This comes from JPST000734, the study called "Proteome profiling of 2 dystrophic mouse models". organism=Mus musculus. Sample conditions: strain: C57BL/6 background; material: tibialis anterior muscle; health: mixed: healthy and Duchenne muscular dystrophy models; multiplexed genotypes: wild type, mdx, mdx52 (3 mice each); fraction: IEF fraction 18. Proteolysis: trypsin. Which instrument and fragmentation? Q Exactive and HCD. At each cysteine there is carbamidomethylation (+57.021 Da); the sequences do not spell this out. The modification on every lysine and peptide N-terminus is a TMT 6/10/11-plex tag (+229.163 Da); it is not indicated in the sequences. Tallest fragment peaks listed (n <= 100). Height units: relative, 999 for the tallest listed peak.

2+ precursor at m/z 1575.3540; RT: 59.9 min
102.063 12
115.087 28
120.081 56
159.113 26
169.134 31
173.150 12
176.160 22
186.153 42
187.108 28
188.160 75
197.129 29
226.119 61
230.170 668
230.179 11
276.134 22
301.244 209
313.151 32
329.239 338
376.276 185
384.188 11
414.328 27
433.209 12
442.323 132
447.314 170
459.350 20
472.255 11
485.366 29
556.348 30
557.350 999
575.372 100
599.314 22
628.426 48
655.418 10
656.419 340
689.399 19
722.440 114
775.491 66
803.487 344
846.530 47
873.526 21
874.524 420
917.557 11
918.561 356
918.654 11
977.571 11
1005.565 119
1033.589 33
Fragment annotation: 376.276 y1 +K | 447.314 y2 +A | 575.372 y3 +Q | 722.440 y4 +F | 918.561 y6 +PV | 1033.589 y7 +D | 329.239 b1 +V | 442.323 b2 +I | 557.350 b3 +D | 656.419 b4 +V | 803.487 b5 +F | 874.524 b6 +A | 1005.565 b7 +M | 301.244 a1 | 414.328 a2 | 628.426 a4 | 775.491 a5 | 846.530 a6 | 977.571 a7 | 159.113 internal VS-28 | 169.134 internal PV-28 | 187.108 internal VS | 197.129 internal PV | 226.119 internal PQ | 276.134 internal FQ | 313.151 internal PQS | 433.209 internal DVFA | 472.255 internal PVFQ | 120.081 F immonium | 230.170 tag ion
Peptide call: VIDVFAMPQSGTGVSVEAVDPVFQAK
Certainty: 0.99
Modified residues: only the fixed ones; Molecular formula: C137[13C]8H231N31[15N]2O42S; Theoretical neutral mass: 3148.6884 Da; Intensity explained: 93%; Bonds covered: 13 of 25; Source protein: 26S proteasome non-ATPase regulatory subunit 14 (Psmd14, O35593); Position in protein: 69-94